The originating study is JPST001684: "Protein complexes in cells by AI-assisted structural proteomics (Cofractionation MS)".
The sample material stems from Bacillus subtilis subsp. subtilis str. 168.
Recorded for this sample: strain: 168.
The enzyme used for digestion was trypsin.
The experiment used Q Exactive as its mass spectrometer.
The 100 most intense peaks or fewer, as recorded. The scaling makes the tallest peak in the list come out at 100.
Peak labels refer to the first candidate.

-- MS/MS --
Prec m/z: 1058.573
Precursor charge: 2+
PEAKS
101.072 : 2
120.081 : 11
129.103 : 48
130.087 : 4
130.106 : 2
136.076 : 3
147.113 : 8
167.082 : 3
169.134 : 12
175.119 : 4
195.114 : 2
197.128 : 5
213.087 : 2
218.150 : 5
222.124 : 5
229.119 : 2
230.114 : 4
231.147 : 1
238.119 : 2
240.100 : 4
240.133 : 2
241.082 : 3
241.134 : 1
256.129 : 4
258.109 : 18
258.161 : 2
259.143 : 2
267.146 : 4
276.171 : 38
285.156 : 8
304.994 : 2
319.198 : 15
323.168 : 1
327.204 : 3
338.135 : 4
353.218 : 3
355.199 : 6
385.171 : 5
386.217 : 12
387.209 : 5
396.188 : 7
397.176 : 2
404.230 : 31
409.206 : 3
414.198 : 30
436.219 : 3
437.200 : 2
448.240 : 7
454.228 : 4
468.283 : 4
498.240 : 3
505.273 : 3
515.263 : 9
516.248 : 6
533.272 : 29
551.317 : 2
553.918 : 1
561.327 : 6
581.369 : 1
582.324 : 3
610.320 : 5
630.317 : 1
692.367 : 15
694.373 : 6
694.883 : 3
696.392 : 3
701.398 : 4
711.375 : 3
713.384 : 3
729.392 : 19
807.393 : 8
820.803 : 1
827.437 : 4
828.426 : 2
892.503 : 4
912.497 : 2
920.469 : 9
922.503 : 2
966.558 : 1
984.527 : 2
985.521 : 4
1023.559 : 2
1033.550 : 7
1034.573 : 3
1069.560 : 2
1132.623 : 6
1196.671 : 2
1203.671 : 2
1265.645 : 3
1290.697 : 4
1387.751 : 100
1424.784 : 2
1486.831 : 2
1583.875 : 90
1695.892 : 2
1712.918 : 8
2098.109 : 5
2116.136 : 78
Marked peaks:
147.113 → y1
218.150 → y2
319.198 → y3
448.240 → y4
561.327 → y5
692.367 → y6
807.393 → y7
920.469 → y8
1132.623 → y10
1203.671 → y11
1290.697 → y12
1387.751 → y13
694.373 → y13^2+
1486.831 → y14
1583.875 → y15
1712.918 → y16
276.171 → b2
404.230 → b3
533.272 → b4
729.392 → b6
984.527 → b9
1196.671 → b11
1424.784 → b13
985.521 → b18^2+
129.103 → y1-18
130.087 → y1-17
1695.892 → y16-17
258.161 → b2-18
259.143 → b2-17
386.217 → b3-18
515.263 → b4-18
516.248 → b4-17
711.375 → b6-18
701.398 → a6
2116.136 → precursor
169.134 → internal PV-28
197.128 → internal PV
229.119 → internal LD
230.114 → internal QE-28
238.119 → internal PSA-18
240.100 → internal QE-18
256.129 → internal PSA
258.109 → internal QE
355.199 → internal VPSA
454.228 → internal QEPV
468.283 → internal PSAVI
551.317 → internal PVPSAV
581.369 → internal PSAVIL
101.072 → Q immonium
120.081 → F immonium
130.106 → y1-18 isotope
Putative peptide: FKQEPVPSAVILDMLETAK (confidence 0.99)
Chemical formula: C96H158N22O29S
Calculated mass: 2115.1286 Da
Intensity explained: 80%
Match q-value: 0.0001
Source protein: Putative NAD(P)H nitroreductase YfhC (yfhC, O31571)
Residues: 26-44
Observed mass: 2115.131 Da
Residues whose order the peaks leave open: F1-K2, V10-I11